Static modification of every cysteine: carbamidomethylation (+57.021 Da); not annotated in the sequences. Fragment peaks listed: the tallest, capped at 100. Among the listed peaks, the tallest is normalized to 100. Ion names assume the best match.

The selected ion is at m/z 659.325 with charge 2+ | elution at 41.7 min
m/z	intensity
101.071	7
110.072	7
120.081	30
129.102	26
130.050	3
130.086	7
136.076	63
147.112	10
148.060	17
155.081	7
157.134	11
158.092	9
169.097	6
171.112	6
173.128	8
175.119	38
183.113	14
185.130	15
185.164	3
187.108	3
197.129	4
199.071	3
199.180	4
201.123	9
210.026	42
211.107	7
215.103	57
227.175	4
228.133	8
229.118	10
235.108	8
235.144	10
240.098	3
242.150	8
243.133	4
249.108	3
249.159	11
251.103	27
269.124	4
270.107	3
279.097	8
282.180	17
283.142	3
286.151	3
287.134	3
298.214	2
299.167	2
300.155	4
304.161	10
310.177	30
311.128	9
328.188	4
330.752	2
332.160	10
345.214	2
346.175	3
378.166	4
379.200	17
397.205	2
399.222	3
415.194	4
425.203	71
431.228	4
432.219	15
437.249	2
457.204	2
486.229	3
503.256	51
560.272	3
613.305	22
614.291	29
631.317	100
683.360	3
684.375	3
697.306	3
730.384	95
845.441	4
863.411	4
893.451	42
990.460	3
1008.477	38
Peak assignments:
mz,ion
175.119,y1
304.161,y2
432.219,y3
503.256,y4
631.317,y5
730.384,y6
893.451,y7
1008.477,y8
211.107,b2
310.177,b3
425.203,b4
158.092,y1-NH3
286.151,y2-H2O
287.134,y2-NH3
415.194,y3-NH3
486.229,y4-NH3
613.305,y5-H2O
614.291,y5-NH3
990.460,y8-H2O
183.113,a2
282.180,a3
187.108,VD-CO internal
215.103,VD internal
228.133,VQ internal
251.103,DY-CO internal
279.097,DY internal
378.166,VDY internal
457.204,QAQE internal
101.071,immonium Q
136.076,immonium Y
First choice: [Gln->pyro-Glu]-QVVDYVQAQER
Confidence: firm, 99%
Competing matches: nothing close
PTMs: cyclisation to pyroglutamate on the N-terminus | Chemical formula: C57H88N16O20 | Matched intensity: 68% | Stretches of unproven order: Q1-V2

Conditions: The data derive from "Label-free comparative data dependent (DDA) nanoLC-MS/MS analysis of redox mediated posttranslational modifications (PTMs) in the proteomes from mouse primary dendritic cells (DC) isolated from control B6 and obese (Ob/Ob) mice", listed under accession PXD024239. In terms of species, the sample is from Mus musculus. The protein sample was treated with trypsin for digestion. Source instrument: Q Exactive HF.